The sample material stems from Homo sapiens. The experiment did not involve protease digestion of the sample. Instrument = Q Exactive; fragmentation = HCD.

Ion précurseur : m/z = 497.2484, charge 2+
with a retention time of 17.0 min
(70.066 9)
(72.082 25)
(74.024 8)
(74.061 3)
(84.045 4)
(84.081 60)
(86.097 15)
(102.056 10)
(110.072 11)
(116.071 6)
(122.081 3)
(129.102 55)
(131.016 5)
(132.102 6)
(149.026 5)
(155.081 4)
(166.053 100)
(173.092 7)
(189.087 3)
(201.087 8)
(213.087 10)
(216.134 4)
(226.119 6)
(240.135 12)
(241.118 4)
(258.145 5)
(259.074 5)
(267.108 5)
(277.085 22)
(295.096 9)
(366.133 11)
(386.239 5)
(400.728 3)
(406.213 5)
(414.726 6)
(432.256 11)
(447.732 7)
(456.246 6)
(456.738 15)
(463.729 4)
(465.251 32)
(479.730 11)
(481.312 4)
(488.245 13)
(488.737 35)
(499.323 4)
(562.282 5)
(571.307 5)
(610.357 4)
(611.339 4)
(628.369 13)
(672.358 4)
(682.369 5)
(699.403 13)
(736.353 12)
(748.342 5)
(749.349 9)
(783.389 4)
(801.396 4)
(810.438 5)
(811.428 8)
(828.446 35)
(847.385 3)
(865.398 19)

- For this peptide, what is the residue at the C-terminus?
  Methionine, written M.

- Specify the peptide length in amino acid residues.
  8 residues.

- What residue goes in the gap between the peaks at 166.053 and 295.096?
  The gap amounts to 129.043; the matching residue is glutamate (E) at residue mass 129.043.

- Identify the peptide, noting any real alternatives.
  KEKLEAEM[Oxidation] (confidence 99%)

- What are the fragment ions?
  y1 166.053
imm(K-NH3) 84.081
p-NH3²⁺ 488.737
b7 828.446
p-CH4SO²⁺ 465.251
y2-H2O 277.085
y7 865.398
imm(L/I) 86.097
p-H2O²⁺ 488.245
b6 699.403
b5 628.369
b2-H2O 240.135
y6 736.353
y3 366.133
imm(E) 102.056
y2 295.096
int(EA) 201.087
int(EA-CO) 173.092
b7²⁺ 414.726
b7-H2O 810.438
b7-NH3²⁺ 406.213
b3 386.239
b2 258.145
b4-H2O 481.312
y6-CH4SO 672.358
y7-CH4SO 801.396
b5-H2O 610.357
b5-NH3 611.339
b4 499.323
b2-NH3 241.118
imm(E-H2O) 84.045
y7-H2O 847.385